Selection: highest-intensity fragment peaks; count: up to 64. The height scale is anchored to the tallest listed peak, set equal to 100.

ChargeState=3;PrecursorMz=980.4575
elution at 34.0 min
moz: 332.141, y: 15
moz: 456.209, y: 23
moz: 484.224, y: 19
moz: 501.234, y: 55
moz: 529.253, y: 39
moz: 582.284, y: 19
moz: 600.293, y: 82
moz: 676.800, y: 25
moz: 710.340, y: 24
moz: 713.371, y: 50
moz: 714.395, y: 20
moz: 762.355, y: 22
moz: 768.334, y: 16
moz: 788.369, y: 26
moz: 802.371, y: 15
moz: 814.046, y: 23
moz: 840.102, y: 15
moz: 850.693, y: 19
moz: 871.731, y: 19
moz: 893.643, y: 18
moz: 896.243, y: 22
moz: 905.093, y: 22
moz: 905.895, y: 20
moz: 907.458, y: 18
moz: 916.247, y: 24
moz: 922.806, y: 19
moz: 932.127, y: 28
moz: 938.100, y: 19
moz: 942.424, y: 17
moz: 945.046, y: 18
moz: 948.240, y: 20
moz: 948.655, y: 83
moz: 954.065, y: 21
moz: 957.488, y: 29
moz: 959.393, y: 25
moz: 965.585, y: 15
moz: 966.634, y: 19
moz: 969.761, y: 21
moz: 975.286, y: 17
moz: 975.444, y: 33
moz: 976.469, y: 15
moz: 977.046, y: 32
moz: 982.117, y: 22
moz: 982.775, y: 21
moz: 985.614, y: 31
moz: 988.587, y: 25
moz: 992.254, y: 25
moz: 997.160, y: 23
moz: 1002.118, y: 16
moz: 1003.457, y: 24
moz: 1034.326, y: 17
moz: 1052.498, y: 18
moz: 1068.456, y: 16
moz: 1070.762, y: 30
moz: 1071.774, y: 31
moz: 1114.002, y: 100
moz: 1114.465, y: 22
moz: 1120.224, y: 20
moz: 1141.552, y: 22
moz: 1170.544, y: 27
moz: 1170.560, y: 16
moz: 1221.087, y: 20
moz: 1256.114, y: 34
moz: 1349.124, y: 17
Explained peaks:
501.234 b6
582.284 b7-H2O
600.293 b7
713.371 b8
802.371 y7
1068.456 y9
1114.002 y20^2
1170.544 y21^2
First choice: AGTAEAVIPENHEVLAGPDEHPQDTDAR (confidence 60%); alternatively something unlisted (confidence 40%)

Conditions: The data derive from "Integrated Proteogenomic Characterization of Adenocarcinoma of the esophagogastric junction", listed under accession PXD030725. Organism(s): Homo sapiens. Tissue ground under liquid nitrogen, lysed, TCA precipitated, trypsin digested; phosphopeptides enriched by IMAC; nanoElute reversed-phase gradient, timsTOF Pro in PASEF mode. Sample details: material: esophagogastric junction tissue. The peptides come from proteins digested with trypsin.